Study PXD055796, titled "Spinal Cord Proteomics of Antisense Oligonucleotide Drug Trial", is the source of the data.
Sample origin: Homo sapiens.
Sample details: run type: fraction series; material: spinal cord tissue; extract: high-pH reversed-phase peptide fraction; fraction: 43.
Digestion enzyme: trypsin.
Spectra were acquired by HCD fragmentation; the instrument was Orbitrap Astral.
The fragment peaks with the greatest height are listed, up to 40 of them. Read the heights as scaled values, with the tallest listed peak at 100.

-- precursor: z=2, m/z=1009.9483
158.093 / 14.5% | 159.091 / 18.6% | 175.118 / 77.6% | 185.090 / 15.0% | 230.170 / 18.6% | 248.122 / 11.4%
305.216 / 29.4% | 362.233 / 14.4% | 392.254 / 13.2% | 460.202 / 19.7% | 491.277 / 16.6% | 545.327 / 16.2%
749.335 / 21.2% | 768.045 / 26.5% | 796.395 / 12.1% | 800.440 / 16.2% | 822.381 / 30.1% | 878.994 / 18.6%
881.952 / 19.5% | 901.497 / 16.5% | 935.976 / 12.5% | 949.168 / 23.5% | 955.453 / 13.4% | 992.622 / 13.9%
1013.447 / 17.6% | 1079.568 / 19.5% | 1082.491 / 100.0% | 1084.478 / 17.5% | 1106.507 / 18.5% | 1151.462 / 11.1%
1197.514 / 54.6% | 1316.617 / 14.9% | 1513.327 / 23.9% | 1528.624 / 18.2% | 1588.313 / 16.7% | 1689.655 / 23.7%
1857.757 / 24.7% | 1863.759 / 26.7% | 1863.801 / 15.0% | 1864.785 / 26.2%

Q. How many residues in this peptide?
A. The peptide has 13 residues.

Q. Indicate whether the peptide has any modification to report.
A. Yes: a TMTpro tag on the N-terminus and carbamidomethylation on C10.

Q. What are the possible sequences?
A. (tmtpro)-GESEDDFWWC(cam)IDR [99%]

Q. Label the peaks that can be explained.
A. 158.093: y1-17, 159.091: imm(W), 175.118: y1, 305.216: whole tag, 362.233: b1, 460.202: internal-WC(cam)I, 491.277: b2, 749.335: y5, 822.381: b5, 1082.491: y7, 1084.478: b7, 1197.514: y8, 1528.624: y11

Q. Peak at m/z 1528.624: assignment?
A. m/z 1528.624, ion y11, the last 11 residues (SEDDFWWCIDR), charge 1+.

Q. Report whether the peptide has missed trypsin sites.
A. The peptide contains none.